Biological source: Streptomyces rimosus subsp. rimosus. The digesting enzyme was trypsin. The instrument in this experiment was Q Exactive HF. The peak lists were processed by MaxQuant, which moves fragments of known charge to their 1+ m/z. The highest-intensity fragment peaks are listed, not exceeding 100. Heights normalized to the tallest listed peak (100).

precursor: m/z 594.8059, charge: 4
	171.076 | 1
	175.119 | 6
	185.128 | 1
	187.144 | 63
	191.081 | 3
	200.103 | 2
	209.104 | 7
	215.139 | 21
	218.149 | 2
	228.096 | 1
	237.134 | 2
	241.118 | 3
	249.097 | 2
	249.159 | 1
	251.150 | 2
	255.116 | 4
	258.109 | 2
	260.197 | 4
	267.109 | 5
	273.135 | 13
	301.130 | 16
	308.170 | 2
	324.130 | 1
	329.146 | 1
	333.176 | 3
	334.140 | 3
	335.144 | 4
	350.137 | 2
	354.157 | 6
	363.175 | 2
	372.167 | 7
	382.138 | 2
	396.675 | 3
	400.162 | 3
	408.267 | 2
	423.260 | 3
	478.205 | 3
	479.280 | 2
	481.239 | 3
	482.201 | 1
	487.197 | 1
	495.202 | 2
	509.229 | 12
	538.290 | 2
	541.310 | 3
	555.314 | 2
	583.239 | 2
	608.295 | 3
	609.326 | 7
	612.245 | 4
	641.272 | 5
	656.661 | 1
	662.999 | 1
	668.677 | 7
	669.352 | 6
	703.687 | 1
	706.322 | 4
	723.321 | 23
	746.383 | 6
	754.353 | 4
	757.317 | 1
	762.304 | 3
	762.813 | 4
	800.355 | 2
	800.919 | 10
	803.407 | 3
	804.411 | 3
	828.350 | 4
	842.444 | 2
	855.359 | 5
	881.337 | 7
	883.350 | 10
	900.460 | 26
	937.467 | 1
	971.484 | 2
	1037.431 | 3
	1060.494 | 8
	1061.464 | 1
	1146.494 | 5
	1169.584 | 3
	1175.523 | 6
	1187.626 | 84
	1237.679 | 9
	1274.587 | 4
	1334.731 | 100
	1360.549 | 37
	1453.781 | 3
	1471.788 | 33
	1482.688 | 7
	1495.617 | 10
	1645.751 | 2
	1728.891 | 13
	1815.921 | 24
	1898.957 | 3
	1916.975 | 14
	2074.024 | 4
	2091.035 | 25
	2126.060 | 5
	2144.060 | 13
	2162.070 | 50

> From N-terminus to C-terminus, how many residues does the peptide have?
A total of 24 residues.

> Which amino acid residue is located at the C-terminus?
Arginine, symbol R.

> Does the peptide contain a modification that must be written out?
No modification to report.

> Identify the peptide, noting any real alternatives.
TLASSTSQEHPGAAAAAQRPTAPR - 99%

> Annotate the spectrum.
175.119,y1
541.310,y5
555.314,y11(2+)
1237.679,y13
1334.731,y14
1471.788,y15
800.919,y16(2+)
1728.891,y17
1815.921,y18
1916.975,y19
668.677,y20(3+)
2091.035,y21
2162.070,y22
215.139,b2
1453.781,y15-H2O
1898.957,y19-H2O
2074.024,y21-NH3
2144.060,y22-H2O
187.144,a2
185.128,internal LA
200.103,internal AQ
249.097,internal EH-H2O
258.109,internal QE
267.109,internal EH
363.175,internal HPGA
482.201,internal SQEH

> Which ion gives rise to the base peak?
Identity of m/z 1334.731: y14 - the last 14 residues (PGAAAAAQRPTAPR), charge 1+.